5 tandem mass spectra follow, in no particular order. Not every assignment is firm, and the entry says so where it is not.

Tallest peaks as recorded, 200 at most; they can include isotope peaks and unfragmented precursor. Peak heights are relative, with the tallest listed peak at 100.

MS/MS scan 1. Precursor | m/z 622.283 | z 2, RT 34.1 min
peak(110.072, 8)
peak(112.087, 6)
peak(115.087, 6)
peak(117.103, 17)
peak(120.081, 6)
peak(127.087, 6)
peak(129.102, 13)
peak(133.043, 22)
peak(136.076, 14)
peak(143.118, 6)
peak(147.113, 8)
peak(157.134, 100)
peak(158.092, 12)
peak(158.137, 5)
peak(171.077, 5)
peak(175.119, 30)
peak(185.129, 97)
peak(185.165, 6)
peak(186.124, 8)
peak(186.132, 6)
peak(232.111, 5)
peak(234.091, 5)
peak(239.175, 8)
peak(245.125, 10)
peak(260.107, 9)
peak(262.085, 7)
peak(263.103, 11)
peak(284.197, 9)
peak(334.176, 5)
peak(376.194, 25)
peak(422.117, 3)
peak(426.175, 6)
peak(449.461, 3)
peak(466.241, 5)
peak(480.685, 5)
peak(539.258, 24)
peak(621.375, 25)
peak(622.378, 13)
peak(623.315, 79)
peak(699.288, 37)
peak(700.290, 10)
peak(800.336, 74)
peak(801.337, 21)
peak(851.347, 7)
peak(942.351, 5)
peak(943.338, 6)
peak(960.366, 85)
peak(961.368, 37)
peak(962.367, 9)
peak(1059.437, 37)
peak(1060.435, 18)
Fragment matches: 112.087 = imm R-NH3, 133.043 = imm C(cam), 136.076 = imm Y, 157.134 = a2, 158.092 = y1-NH3, 158.137 = a2+i, 175.119 = y1, 185.129 = b2, 186.132 = b2+i, 232.111 = int(VC(+57.02)-CO), 234.091 = int(C(+57.02)T-CO), 245.125 = y2-NH3, 260.107 = int(VC(+57.02)), 262.085 = int(C(+57.02)T), 284.197 = b3, 376.194 = y4, 422.117 = int(C(+57.02)TC(+57.02)), 480.685 = y8²⁺, 539.258 = y5, 699.288 = y6, 700.290 = y6+i, 800.336 = y7, 801.337 = y7+i, 942.351 = y8-H2O, 943.338 = y8-NH3, 960.366 = y8, 961.368 = y8+i, 962.367 = y8+2i, 1059.437 = y9, 1060.435 = y9+i
Putative peptide: ALVC(+57.02)TC(+57.02)YGGSR, probability 99%
Share of listed intensity explained: 75%
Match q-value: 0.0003
Taxon: Equus caballus
Precursor neutral mass: 1242.551 Da

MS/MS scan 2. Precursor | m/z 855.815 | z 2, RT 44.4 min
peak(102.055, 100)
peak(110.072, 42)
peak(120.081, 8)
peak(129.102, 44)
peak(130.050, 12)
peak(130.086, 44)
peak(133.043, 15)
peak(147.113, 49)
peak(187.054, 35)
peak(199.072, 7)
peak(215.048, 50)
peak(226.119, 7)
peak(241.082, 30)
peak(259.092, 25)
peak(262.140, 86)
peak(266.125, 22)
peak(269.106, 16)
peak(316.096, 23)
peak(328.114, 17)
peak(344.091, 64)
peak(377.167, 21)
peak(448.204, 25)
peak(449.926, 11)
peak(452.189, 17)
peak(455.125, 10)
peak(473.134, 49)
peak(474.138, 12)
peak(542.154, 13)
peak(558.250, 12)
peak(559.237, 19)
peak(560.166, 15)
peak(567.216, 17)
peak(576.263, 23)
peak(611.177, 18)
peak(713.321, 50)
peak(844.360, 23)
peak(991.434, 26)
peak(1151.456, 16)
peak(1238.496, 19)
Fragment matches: 102.055 = imm E, 110.072 = imm H, 120.081 = imm F, 129.102 = y1-H2O, 130.086 = y1-NH3, 133.043 = imm C(cam), 147.113 = y1, 187.054 = a2, 215.048 = b2, 241.082 = int(EE-H2O), 259.092 = int(EE), 262.140 = y2, 266.125 = int(HQ), 269.106 = int(MH), 316.096 = a3, 344.091 = b3, 377.167 = y3, 448.204 = y4, 452.189 = int(HQAD), 455.125 = b4-H2O, 473.134 = b4, 474.138 = b4+i, 542.154 = b5-H2O, 558.250 = y5-H2O, 559.237 = y5-NH3, 560.166 = b5, 576.263 = y5, 713.321 = y6, 844.360 = y7, 991.434 = y8, 1151.456 = y9, 1238.496 = y10
Putative peptide: C(+39.99)AEESC(+57.02)FMHQADDK, probability 75%; else other, probability 25%
Precursor neutral mass: 1709.615 Da

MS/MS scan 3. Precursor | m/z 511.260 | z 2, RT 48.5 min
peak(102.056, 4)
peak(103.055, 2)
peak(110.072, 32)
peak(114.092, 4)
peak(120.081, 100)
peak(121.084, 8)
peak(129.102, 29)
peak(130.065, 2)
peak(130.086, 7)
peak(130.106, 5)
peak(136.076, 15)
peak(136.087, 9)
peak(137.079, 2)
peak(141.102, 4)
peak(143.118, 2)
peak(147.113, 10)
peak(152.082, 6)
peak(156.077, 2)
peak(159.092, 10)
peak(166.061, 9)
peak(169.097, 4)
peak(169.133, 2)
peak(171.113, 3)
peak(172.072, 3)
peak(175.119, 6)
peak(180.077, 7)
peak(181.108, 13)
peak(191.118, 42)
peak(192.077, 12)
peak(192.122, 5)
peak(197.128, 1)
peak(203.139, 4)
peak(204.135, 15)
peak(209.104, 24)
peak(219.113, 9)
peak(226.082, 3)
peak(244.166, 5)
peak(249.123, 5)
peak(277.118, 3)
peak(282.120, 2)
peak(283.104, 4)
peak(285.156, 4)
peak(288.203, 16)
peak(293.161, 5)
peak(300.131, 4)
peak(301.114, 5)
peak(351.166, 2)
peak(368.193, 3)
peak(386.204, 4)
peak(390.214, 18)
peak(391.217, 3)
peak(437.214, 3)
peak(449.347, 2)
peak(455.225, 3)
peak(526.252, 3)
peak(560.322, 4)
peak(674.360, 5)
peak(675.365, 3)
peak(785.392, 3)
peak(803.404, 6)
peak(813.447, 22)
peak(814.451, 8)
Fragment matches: 102.056 = imm E, 120.081 = imm F, 121.084 = imm F+i, 129.102 = y1-H2O, 130.086 = y1-NH3, 130.106 = y1-H2O+i, 143.118 = int(GL-CO), 147.113 = y1, 159.092 = imm W, 171.113 = int(GL), 172.072 = int(NG), 191.118 = a2, 192.122 = a2+i, 204.135 = y2, 219.113 = b2, 249.123 = int(FE-CO), 277.118 = int(FE), 283.104 = int(ENG-H2O), 285.156 = int(NGL), 301.114 = int(ENG), 390.214 = y3, 391.217 = y3+i, 560.322 = y5, 674.360 = y6, 675.365 = y6+i, 785.392 = y7-H2O, 803.404 = y7
Putative peptide: AFENGLWGK, probability 99%
Share of listed intensity explained: 56%
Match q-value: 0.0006
Taxon: Equus caballus
Precursor neutral mass: 1020.505 Da

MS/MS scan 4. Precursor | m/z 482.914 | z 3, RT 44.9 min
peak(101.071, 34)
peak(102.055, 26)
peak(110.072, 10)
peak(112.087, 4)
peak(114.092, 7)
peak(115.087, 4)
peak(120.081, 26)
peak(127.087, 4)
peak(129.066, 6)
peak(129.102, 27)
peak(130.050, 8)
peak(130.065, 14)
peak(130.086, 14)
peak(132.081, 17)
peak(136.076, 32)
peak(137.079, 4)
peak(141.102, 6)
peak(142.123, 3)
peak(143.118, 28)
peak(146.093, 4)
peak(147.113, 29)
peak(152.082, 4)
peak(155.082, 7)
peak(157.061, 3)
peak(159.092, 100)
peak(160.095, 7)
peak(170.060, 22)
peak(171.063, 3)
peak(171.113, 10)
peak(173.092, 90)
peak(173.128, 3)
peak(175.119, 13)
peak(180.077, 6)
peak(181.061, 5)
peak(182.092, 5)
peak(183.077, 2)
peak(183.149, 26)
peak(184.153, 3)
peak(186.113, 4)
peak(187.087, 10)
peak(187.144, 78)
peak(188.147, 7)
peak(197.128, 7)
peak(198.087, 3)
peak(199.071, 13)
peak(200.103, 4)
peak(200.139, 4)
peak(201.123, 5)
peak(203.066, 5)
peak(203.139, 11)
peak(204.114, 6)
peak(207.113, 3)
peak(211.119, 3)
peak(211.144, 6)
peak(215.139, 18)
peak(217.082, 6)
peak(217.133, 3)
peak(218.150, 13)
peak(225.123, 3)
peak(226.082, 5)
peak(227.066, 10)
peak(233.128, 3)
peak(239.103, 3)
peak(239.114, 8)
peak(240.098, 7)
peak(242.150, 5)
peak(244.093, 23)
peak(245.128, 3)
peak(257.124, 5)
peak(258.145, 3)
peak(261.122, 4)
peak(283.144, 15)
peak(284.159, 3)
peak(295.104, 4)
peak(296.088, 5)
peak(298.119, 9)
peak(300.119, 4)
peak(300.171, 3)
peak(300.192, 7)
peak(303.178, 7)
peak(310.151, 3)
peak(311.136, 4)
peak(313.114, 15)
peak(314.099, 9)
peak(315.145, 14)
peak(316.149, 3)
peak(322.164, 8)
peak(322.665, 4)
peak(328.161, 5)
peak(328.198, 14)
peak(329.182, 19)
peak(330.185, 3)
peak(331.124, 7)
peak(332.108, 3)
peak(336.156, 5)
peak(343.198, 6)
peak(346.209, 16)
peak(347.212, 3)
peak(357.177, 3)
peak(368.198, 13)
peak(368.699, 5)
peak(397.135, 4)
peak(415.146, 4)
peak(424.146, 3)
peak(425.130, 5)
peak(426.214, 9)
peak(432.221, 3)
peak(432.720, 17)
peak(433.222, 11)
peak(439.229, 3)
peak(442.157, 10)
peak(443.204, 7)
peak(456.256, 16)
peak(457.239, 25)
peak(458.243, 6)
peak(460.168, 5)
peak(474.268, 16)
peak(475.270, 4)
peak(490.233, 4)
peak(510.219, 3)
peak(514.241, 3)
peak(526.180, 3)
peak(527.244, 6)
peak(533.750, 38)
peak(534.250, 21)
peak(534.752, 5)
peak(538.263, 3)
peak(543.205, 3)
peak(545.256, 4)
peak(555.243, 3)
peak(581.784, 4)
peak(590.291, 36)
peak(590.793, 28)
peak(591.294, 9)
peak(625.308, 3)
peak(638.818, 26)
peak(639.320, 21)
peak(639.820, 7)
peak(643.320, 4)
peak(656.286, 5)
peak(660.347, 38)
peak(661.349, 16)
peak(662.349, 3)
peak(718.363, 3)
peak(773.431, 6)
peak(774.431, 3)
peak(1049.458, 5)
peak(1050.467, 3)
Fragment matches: 101.071 = imm Q, 102.055 = imm E, 129.102 = y1-H2O, 130.086 = y1-NH3, 147.113 = y1, 159.092 = imm W, 160.095 = imm W+i, 187.144 = a2, 188.147 = a2+i, 197.128 = b2-H2O, 200.139 = y2-H2O, 201.123 = y2-NH3, 215.139 = b2, 218.150 = y2, 313.114 = int(QDS-H2O), 314.099 = int(DSE-H2O), 322.164 = y5-NH3²⁺, 322.665 = y5-NH3²⁺+i, 328.161 = int(QQA), 328.198 = y3-H2O, 329.182 = y3-NH3, 330.185 = y3-NH3+i, 331.124 = int(QDS), 332.108 = int(DSE), 343.198 = b3, 346.209 = y3, 347.212 = y3+i, 357.177 = int(IQD), 443.204 = int(WQQ), 456.256 = y4-H2O, 457.239 = y4-NH3, 458.243 = y4-NH3+i, 460.168 = int(QDSE), 474.268 = y4, 475.270 = y4+i, 514.241 = int(WQQA), 527.244 = b5-H2O, 545.256 = b5, 643.320 = y5-NH3, 656.286 = b6-H2O, 660.347 = y5, 661.349 = y5+i, 662.349 = y5+2i, 773.431 = y6, 774.431 = y6+i
Putative peptide: TIQDSEIWQQAK, probability 99%
Share of listed intensity explained: 41%
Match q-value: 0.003
Precursor neutral mass: 1445.720 Da

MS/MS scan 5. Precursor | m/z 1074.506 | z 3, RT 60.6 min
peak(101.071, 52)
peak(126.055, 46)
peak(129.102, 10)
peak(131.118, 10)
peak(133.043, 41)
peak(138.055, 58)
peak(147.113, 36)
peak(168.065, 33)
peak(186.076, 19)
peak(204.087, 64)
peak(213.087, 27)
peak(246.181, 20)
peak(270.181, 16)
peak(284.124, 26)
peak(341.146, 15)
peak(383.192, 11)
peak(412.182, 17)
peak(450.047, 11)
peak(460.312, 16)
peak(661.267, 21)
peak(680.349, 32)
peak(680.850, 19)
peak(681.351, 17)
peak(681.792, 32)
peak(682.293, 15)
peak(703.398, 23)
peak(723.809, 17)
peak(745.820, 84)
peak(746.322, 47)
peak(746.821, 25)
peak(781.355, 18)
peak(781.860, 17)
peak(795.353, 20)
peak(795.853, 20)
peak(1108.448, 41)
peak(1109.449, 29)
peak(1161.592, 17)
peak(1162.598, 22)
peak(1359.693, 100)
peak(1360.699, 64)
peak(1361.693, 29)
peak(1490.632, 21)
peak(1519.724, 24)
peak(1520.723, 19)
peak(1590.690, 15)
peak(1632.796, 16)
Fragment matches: 101.071 = a1, 129.102 = y1-H2O, 133.043 = imm C(cam), 147.113 = y1, 213.087 = int(PD), 246.181 = y2, 270.181 = int(LGV), 284.124 = int(PDA), 341.146 = b3, 383.192 = int(PDLG), 412.182 = b4, 460.312 = y4, 680.349 = y12²⁺, 680.850 = y12²⁺+i, 681.351 = y12²⁺+2i, 703.398 = y6, 745.820 = b15²⁺, 746.322 = b15²⁺+i, 746.821 = b15²⁺+2i, 795.353 = b16²⁺, 795.853 = b16²⁺+i, 1108.448 = b11, 1109.449 = b11+i, 1161.592 = y10, 1162.598 = y10+i, 1359.693 = y12, 1360.699 = y12+i, 1361.693 = y12+2i, 1490.632 = b15, 1519.724 = y13, 1520.723 = y13+i, 1632.796 = y14
Putative peptide: (+57.02)-APDAGGC(+57.02)VHADPDLGVLC(+57.02)PTGC(+57.02)QLQDTLVK, probability 30%; else other, probability 70%
Precursor neutral mass: 3220.496 Da

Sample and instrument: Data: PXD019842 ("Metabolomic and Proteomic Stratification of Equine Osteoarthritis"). Organism of origin: Equus caballus. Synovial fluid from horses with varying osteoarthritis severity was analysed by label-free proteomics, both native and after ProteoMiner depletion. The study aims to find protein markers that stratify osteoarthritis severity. The digestion used trypsin. For these measurements the instrument was Q Exactive.